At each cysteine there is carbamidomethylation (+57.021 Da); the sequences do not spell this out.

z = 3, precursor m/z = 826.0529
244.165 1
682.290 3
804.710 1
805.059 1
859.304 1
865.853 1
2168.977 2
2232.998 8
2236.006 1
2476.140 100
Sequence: TREGNDLYHEM[Oxidation]IESNVNVDPK
P(correct): 0.60
Next best: anything else (prob. 0.40)
Precursor neutral mass: 2475.137 Da
Peak assignments: 244.165 [y2] | 2232.998 [b19] | 2168.977 [b19-CH4SO] | 2476.140 [p]

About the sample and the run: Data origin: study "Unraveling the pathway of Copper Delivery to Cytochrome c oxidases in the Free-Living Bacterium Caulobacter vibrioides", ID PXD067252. Taxonomy: Caulobacter vibrioides NA1000. Conditions of this sample: strain: NA1000; material: whole cells. The peptides result from digestion with trypsin. Mass spectrometer: timsTOF Pro.